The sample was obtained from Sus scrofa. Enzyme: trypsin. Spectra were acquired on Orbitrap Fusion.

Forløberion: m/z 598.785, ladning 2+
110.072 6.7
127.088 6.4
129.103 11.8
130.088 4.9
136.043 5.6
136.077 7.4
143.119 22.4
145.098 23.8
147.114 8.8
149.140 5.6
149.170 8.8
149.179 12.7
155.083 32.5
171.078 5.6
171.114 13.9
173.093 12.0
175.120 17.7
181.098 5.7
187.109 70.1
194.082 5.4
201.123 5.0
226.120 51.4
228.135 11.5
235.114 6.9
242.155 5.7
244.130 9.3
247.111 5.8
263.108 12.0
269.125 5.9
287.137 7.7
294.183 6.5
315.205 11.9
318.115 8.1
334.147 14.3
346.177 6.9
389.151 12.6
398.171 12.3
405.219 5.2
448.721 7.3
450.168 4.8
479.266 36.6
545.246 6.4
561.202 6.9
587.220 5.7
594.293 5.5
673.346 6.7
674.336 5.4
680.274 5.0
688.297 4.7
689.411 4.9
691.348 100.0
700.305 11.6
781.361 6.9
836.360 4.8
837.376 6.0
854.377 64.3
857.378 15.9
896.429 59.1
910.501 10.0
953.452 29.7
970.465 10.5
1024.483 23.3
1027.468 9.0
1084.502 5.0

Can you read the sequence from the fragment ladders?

The precursor sits at m/z 598.785 with charge 2+, so the neutral mass is 1195.555 Da.

We read the y series from the C-terminus, starting from water plus a proton (19.018):
y1 147.114: +128.096 = K
y2 294.183: +147.069 = F
y4 479.266: +185.083 = perhaps A + N, or G + Q (order unknown)
y5 594.293: +115.027 = D
y6 691.348: +97.055 = P
y7 854.377: +163.029 = M(+31.99)
y8 953.452: +99.075 = V
y9 1024.483: +71.031 = A
Delta mass, final y ion to intact peptide (MH+): 172.08 = perhaps A + T (order unknown)

b series, reading in from the N-terminus, initial value a proton (1.007):
b2 173.093: +172.086 = perhaps A + T (order unknown)
b3 244.130: +71.037 = A

Result: <gap 172.086>AVM(diox)PD<gap 185.083>FK, incomplete where a mass is shown.

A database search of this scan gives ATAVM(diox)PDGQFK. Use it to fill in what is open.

172.086 Da is AT, whose residues add up to 172.085.
185.083 Da is GQ, whose residues add up to 185.080.
The peptide's calculated mass is 1195.554 Da.

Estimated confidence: 90%
Annotation: 691.348: y6 | 854.377: y7 | 226.120: b3-H2O | 479.266: y4 | 155.083: b2-H2O | 953.452: y8 | 145.098: a2 | 1024.483: y9 | 143.119: AV-CO internal | 334.147: AVM(diox) internal | 171.114: AV internal | 398.171: PDGQ internal | 173.093: b2 | 263.108: VM(diox) internal | 129.103: y1-H2O | 700.305: b7-H2O | 244.130: b3 | 147.114: y1 | 346.177: y6^2 | 235.114: VM(diox)-CO internal | 294.183: y2 | 594.293: y5 | 405.219: y3-NH3 | 130.088: y1-NH3 | 836.360: y7-H2O